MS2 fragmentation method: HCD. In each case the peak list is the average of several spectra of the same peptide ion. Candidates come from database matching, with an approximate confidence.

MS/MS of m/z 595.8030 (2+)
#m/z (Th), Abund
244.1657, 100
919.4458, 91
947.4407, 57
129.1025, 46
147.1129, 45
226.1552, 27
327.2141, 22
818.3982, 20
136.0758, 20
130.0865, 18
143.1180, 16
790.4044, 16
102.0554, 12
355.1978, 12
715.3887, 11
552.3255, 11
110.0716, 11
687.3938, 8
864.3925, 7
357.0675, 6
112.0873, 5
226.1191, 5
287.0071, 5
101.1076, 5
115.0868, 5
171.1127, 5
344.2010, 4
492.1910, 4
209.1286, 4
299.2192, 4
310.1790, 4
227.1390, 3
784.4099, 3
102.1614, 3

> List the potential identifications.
{"GIRPGAYCEPK": "99%"}

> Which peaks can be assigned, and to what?
101.1076  imm K
102.0554  imm E
112.0873  imm R-NH3
129.1025  y1-H2O
130.0865  y1-NH3
136.0758  imm Y
143.1180  a2
147.1129  y1
171.1127  b2
226.1191  int PGA
226.1552  y2-H2O
227.1390  y2-NH3
244.1657  y2
299.2192  a3
327.2141  b3
355.1978  y3-H2O
492.1910  int PGAYC
552.3255  b6
687.3938  a7
715.3887  b7
790.4044  a8
818.3982  b8
864.3925  y8
919.4458  a9
947.4407  b9

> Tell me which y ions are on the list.
y1, y2 and y8.

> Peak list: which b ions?
b2, b3, b6, b7, b8 and b9.

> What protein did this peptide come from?
Aconitate hydratase B (acnB, P36683), residues 397 to 407.

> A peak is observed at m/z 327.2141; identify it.
That peak, m/z 327.2141, is b3: the first 3 residues (GIR), charge 1+.